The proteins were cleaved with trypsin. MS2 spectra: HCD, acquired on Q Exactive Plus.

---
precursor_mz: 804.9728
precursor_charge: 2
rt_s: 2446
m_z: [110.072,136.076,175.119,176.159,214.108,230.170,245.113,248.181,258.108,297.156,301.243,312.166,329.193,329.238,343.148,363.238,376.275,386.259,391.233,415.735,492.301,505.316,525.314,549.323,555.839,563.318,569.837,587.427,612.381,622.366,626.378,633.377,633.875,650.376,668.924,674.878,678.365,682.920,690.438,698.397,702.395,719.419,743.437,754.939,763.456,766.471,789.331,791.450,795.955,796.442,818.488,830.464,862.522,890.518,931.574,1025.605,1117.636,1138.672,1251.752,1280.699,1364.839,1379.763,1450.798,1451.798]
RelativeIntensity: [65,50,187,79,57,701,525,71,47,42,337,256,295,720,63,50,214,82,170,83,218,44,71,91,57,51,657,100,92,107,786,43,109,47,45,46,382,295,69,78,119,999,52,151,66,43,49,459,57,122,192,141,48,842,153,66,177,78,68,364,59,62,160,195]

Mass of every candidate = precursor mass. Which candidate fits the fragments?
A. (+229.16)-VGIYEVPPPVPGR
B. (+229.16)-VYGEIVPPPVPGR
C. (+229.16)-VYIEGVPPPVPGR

B
Matched b and y fragment ions: 11 for A, 15 for B and 12 for C.

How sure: confident
Peak assignments: 175.119 = y1 | 329.193 = y3 | 525.314 = y5 | 622.366 = y6 | 719.419 = y7 | 818.488 = y8 | 931.574 = y9 | 1117.636 = y11 | 1280.699 = y12 | 329.238 = b1 | 492.301 = b2 | 549.323 = b3 | 678.365 = b4 | 791.450 = b5 | 890.518 = b6 | 312.166 = y3-NH3 | 702.395 = y7-NH3 | 301.243 = a1 | 763.456 = a5 | 862.522 = a6 | 391.233 = int VPPP | 136.076 = Y immonium | 230.170 = cleaved tag